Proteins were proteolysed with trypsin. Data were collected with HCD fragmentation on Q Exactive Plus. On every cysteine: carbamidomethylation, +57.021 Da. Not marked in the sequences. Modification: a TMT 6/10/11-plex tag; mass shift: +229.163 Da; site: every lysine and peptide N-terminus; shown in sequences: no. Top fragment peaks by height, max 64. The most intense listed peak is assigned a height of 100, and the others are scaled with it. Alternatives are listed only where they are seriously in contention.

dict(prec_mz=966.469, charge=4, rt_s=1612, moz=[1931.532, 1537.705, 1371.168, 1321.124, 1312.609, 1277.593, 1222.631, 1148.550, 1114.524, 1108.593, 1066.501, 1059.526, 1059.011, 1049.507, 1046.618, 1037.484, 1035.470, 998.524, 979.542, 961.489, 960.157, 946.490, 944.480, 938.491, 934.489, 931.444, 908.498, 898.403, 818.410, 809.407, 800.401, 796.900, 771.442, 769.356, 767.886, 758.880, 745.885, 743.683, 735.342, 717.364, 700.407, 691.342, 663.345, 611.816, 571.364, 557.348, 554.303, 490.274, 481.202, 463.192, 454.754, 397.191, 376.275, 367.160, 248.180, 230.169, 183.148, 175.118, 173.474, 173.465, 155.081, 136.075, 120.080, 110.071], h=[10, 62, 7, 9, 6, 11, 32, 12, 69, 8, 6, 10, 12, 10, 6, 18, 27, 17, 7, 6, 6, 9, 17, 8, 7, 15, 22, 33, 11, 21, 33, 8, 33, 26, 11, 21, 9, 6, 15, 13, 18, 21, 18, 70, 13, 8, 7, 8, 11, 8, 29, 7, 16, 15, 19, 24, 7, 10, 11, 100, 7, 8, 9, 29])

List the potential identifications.
LIDEAHAQDPNTTPGPDGGPIPYELHYAQEMTR (99%)

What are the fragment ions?
b9++ 611.816
y20++ 1114.524
y12+ 1537.705
b5+ 771.442
y7+ 898.403
b9+ 1222.631
b6++ 454.754
immonium H 110.071
y8+ 1035.470
y12++ 769.356
tag ion 230.169
b6+ 908.498
b13-H2O++ 809.407
b12-H2O++ 758.880
y18++ 1037.484
b4+ 700.407
y16++ 931.444
internal-PGPD 367.160
y6+ 735.342
b3+ 571.364
b11++ 717.364
y9+ 1148.550
b13++ 818.410
internal-PGPDGG 481.202
b12++ 767.886
y10+ 1277.593
b19-H2O++ 1049.507
y1+ 175.118
y24++ 1321.124
immonium Y 136.075
b7++ 490.274
internal-PG 155.081
b7+ 979.542
b8++ 554.303
y24-NH3++ 1312.609